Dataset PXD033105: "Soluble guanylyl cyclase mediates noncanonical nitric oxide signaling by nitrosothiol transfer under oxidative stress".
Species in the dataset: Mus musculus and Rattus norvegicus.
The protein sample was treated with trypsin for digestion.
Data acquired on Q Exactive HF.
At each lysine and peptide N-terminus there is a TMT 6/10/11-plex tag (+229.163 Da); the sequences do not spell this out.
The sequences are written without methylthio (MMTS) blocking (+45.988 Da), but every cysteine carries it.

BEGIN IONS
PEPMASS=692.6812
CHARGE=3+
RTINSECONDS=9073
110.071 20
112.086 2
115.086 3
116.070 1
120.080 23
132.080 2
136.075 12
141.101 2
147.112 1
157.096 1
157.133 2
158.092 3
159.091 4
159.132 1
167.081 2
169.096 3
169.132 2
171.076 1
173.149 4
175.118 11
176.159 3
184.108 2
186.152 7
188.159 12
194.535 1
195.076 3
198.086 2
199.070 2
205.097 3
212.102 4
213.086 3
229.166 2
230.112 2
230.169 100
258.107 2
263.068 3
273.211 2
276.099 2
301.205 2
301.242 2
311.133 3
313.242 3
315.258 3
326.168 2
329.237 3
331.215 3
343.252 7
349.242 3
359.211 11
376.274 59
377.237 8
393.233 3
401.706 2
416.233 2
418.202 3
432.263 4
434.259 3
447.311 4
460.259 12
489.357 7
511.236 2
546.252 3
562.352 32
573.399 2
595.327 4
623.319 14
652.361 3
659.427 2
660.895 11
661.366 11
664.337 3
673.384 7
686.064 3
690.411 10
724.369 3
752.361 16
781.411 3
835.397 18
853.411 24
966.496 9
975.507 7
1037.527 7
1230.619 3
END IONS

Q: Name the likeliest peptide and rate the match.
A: ETYETLASDM[Oxidation]QWK
Conf.: almost certain, 99%

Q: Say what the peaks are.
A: imm Y at 136.075; imm W at 159.091; whole tag at 230.169; internal DM[Oxidation] at 263.068; internal M[Oxidation]Q at 276.099; a1+ at 331.215; b1+ at 359.211; y1+ at 376.274; a2+ at 432.263; b2+ at 460.259; y2+ at 562.352; a3+ at 595.327; b3+ at 623.319; y3-NH3+ at 673.384; y3+ at 690.411; a4+ at 724.369; b4+ at 752.361; b5-H2O+ at 835.397; b5+ at 853.411; b6+ at 966.496; y6-CH4SO+ at 975.507; b7+ at 1037.527

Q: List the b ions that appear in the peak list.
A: b1, b2, b3, b4, b5, b6 and b7.